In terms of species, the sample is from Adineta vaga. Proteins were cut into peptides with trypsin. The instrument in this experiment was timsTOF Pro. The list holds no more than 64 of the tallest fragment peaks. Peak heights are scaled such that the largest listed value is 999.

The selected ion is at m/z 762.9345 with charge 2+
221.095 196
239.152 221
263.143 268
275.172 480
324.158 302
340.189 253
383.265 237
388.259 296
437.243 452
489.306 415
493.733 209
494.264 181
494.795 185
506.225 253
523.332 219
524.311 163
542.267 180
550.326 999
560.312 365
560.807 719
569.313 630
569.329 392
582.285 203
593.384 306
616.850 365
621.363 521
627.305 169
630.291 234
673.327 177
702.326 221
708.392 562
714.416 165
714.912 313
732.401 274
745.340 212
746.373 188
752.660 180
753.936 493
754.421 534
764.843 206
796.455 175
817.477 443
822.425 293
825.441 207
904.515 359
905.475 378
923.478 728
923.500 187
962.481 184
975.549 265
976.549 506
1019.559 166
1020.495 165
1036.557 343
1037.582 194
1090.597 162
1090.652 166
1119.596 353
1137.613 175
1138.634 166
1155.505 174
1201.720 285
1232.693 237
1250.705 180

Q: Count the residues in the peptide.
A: A total of 15 residues.

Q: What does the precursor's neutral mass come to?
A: 1523.854 Da, obtained as 2 × (m/z − 1.00728).

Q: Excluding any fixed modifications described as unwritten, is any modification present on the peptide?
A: No, none to report.

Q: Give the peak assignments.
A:
- y2, 275.172
- y3, 388.259
- y4, 489.306
- y8, 817.477
- y9, 904.515
- y10, 975.549
- y12, 1201.720
- y14^2, 714.416
- b3, 324.158
- b4, 437.243
- b5, 550.326
- b6, 621.363
- b7, 708.392
- b9, 822.425
- b10, 923.478
- b11, 1036.557
- b12, 1137.613
- b13, 1250.705
- b10-H2O, 905.475
- b12-H2O, 1119.596
- b13-H2O, 1232.693
- precursor-H2O^2, 753.936
- precursor-NH3^2, 754.421
- int(PEL), 340.189
- int(PELLA), 524.311

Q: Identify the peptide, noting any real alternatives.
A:
- PPELLASGGTITIQK: 99%

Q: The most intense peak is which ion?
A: The ion b5 accounts for m/z 550.326: the first 5 residues (PPELL), charge 1+.

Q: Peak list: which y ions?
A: y2, y3, y4, y8, y9, y10, y12 and y14.